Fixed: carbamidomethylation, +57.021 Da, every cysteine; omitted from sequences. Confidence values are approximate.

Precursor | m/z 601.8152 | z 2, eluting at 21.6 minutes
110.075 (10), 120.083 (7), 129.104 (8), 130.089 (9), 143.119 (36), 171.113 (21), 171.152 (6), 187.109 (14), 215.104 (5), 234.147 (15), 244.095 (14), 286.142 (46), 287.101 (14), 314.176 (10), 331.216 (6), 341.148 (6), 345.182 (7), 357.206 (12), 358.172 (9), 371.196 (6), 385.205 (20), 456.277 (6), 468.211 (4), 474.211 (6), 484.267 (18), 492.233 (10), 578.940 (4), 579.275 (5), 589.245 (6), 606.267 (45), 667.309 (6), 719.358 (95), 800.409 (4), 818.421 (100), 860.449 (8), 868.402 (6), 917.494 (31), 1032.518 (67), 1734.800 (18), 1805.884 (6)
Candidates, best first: {"GIDVVLNEESK": "99%"}
Modifications: none
Error: -2.6 ppm
Share of listed intensity explained: 74%
Cleavages seen: 7 of 10
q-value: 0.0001
Ions assigned: [(143.119, "a(2)"), (171.113, "b(2)"), (187.109, "internal DV-CO"), (215.104, "internal DV"), (234.147, "y(2)"), (244.095, "internal NE"), (286.142, "b(3)"), (345.182, "y(3)-H2O"), (385.205, "b(4)"), (474.211, "y(4)-H2O"), (492.233, "y(4)"), (589.245, "y(5)-NH3"), (606.267, "y(5)"), (719.358, "y(6)"), (800.409, "y(7)-H2O"), (818.421, "y(7)"), (917.494, "y(8)"), (1032.518, "y(9)")]

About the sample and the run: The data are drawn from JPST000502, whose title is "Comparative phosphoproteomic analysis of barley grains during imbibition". The sample: organism: Hordeum vulgare; strain: Golden Promise; material: embryo; extract: phosphopeptide enrichment (HAMMOC, titania). The peptides come from proteins digested with trypsin. MS used: TripleTOF 5600.